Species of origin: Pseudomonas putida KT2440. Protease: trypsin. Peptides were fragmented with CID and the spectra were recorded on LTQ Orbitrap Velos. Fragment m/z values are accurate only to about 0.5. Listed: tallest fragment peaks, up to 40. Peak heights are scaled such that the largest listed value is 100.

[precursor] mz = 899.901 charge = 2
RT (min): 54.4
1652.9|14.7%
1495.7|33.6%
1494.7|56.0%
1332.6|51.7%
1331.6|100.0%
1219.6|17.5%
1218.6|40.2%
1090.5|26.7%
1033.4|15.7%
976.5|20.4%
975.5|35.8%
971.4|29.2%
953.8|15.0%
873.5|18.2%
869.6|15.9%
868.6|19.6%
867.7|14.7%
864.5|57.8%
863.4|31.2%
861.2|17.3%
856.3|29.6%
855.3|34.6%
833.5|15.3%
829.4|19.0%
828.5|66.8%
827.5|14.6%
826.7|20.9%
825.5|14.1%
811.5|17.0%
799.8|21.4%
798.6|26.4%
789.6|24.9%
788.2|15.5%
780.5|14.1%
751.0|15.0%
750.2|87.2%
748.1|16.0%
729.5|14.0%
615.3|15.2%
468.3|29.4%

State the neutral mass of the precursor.
The expression (m/z − 1.00728) × 2 evaluates to 1797.787 Da.

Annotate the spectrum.
468.3,y4
971.4,y8
615.3,b5
729.5,b7
828.5,b8
975.5,b9
1090.5,b10
1218.6,b11
1331.6,b12
1494.7,b13
748.1,b13²⁺
798.6,b14²⁺
1652.9,b15
829.4,b8+i
976.5,b9+i
1219.6,b11+i
1332.6,b12+i
1495.7,b13+i

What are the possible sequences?
- THFNDGGVFDQIYTGQ [99%]

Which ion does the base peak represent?
That peak, m/z 1331.6, is b12: the first 12 residues (THFNDGGVFDQI), charge 1+.

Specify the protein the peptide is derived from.
Sulfate ABC transporter (sbp-I, Q88EZ5), residues 317 to 332.

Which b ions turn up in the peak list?
b5, b7, b8, b9, b10, b11, b12, b13, b14 and b15.

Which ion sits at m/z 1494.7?
The peak at m/z 1494.7 is b13: the first 13 residues (THFNDGGVFDQIY), charge 1+.